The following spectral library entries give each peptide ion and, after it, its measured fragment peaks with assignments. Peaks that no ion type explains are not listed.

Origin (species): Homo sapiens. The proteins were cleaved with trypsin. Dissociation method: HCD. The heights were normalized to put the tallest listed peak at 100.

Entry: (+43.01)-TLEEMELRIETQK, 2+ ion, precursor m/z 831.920
-----
	129.102(25.9%) (y1-H2O)
	130.087(17.9%) (y1-NH3)
	145.061(7.0%) (b1)
	147.113(24.2%) (y1)
	240.134(43.1%) (b2-H2O)
	258.144(22.0%) (b2)
	275.173(6.0%) (y2)
	344.183(5.9%) (int IET)
	376.221(30.1%) (y3)
	387.189(24.0%) (b3)
	505.261(7.0%) (y4)
	516.226(22.4%) (b4)
	638.835(6.3%) (y10(2+))
	703.353(12.3%) (y11(2+))
	759.895(16.6%) (y12(2+))
	774.445(21.5%) (y6)
	822.919(12.4%) (precursor-H2O(2+))
	823.398(100.0%) (precursor-NH3(2+))
	887.527(31.1%) (y7)
	1016.577(31.9%) (y8)
	1028.475(24.0%) (b8-NH3)
	1045.498(7.5%) (b8)
	1130.583(12.3%) (y9-NH3)
	1147.613(42.7%) (y9)
	1258.653(13.6%) (y10-H2O)
	1259.624(7.1%) (y10-NH3)
	1270.607(14.3%) (b10-NH3)
	1276.657(34.4%) (y10)
	1287.607(24.7%) (b10)
	1371.644(15.0%) (b11-NH3)
	1388.668(20.7%) (b11)
	1405.702(32.5%) (y11)
	1499.718(16.6%) (b12-NH3)
	1516.725(18.1%) (b12)
-----
ID confidence: 99%

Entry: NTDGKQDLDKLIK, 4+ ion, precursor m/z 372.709
-----
	129.103(100.0%) (y1-H2O)
	130.087(40.7%) (y1-NH3)
	147.114(44.0%) (y1)
	187.145(4.2%) (y3(2+))
	188.104(4.8%) (a2)
	199.073(13.5%) (b2-NH3)
	216.099(3.9%) (b2)
	242.188(8.4%) (y2-H2O)
	242.679(6.6%) (y4-NH3(2+))
	251.193(4.0%) (y4(2+))
	260.198(27.9%) (y2)
	308.707(6.6%) (y5(2+))
	355.272(4.2%) (y3-H2O)
	356.245(2.6%) (y6-H2O(2+))
	357.216(9.9%) (int LDK)
	365.249(12.6%) (y6(2+))
	386.572(2.8%) (y10(3+))
	422.767(2.6%) (y7(2+))
	429.211(10.7%) (int DGKQ)
	470.300(14.6%) (int LDKL)
	477.786(4.0%) (y8-H2O(2+))
	478.282(8.2%) (y8-NH3(2+))
	483.371(4.6%) (y4-H2O)
	501.378(15.5%) (y4)
	579.351(2.7%) (y10(2+))
	598.391(4.6%) (y5-H2O)
	616.406(20.9%) (y5)
	729.496(3.5%) (y6)
	844.521(2.8%) (y7)
-----
ID confidence: 99%